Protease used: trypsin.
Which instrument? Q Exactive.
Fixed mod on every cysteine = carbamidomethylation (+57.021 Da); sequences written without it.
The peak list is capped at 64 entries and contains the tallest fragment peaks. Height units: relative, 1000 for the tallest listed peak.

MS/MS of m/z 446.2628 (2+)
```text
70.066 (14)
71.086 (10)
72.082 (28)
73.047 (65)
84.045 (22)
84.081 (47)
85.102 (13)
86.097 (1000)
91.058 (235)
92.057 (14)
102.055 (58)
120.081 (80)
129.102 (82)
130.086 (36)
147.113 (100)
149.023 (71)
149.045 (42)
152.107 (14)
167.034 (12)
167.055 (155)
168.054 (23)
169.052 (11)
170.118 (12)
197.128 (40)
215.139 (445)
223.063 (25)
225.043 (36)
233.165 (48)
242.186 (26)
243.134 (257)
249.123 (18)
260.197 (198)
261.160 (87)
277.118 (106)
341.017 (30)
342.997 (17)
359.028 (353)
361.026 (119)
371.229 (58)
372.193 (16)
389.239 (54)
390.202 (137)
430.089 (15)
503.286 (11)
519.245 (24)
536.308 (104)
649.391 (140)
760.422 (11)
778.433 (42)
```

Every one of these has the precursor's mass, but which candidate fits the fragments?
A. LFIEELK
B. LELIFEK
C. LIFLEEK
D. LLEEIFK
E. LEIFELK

It is E, LEIFELK.

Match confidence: almost certain
Peaks accounted for:
* 86.097 = imm L/I
* 215.139 = a2
* 243.134 = b2
* 260.197 = y2
* 649.391 = y5
* 390.202 = internal EIF
* 277.118 = internal FE
* 536.308 = y4
* 147.113 = y1
* 261.160 = internal IF
* 129.102 = y1-18
* 120.081 = imm F
* 371.229 = y3-18
* 102.055 = imm E
* 389.239 = y3
* 233.165 = internal IF-28
* 84.081 = imm K-17
* 778.433 = y6
* 130.086 = y1-17
* 242.186 = y2-18
* 519.245 = internal EIFE
* 84.045 = imm E-18
* 249.123 = internal FE-28
* 372.193 = internal EIF-18
* 503.286 = b4
* 760.422 = y6-18